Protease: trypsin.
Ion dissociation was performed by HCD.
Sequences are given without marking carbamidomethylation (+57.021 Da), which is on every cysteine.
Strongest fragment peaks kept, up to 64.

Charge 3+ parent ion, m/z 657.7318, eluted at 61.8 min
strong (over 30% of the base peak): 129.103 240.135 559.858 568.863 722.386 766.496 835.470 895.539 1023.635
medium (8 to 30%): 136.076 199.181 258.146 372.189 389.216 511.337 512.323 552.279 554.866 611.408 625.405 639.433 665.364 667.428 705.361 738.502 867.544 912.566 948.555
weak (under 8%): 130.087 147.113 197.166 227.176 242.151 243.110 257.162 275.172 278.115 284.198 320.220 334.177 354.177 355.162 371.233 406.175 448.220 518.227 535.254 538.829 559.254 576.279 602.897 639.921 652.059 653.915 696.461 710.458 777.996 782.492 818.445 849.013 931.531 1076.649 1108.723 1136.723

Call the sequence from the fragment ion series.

Precursor m/z 657.7318 at 3+ works out to 1970.174 Da neutral mass.

y series, C-terminal end first, starting from the mass of water plus a proton (19.018):
y1 147.113: +128.095 = K
y2 275.172: +128.059 = Q
y3 389.216: +114.044 = N
y4 552.279: +163.063 = Y
y5 665.364: +113.085 = L/I
y6 722.386: +57.022 = G
y7 835.470: +113.084 = L/I
y8 948.555: +113.085 = L/I
y9 1076.649: +128.094 = K
The gap from the last y ion to the whole peptide (MH+) is 894.53, which corresponds to an unread stretch

Series: b; read from: N-terminus; start: a proton (1.007):
b? 242.151: +241.144 = maybe L/I + Q; order not shown
b? 511.337: +269.186 = maybe L/I + R; order not shown
b? 667.428: +156.091 = maybe R, or G + V; order not shown
b? 766.496: +99.068 = V
b? 895.539: +129.043 = E
b? 1023.635: +128.096 = K
b? 1136.723: +113.088 = L/I

Partial sequence: {241.144}{269.186}{156.091}VEKLLGLYNQK. Any L could be I.

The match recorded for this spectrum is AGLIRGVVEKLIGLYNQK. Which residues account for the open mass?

- AGL: calculated 241.143, observed 241.144
- IR: calculated 269.185, observed 269.186
- GV: calculated 156.090, observed 156.091
Total: 1970.168 Da calculated, 1970.174 Da from the precursor.

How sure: very high
Peaks accounted for:
y1-H2O	129.103
y1-NH3	130.087
Imm-Y	136.076
y1	147.113
internal-LI-CO	199.181
internal-LI	227.176
b3	242.151
internal-NQ	243.110
y2-H2O	257.162
y2-NH3	258.146
y2	275.172
internal-YN	278.115
internal-GLI	284.198
internal-GLY	334.177
internal-EKL	371.233
y3-NH3	372.189
y3	389.216
internal-YNQ	406.175
internal-GLYN	448.220
b5	511.337
b10++	512.323
y4-NH3	535.254
y9++	538.829
y4	552.279
b11-H2O++	559.858
b11++	568.863
b12++	625.405
a7	639.433
precursor-NH3+++	652.059
b13++	653.915
y5	665.364
b7	667.428
y6-NH3	705.361
b14++	710.458
y6	722.386
a8	738.502
b8	766.496
y7-NH3	818.445
y7	835.470
b16++	849.013
a9	867.544
b9	895.539
y8-NH3	931.531
y8	948.555
b10	1023.635
y9	1076.649
a11	1108.723
b11	1136.723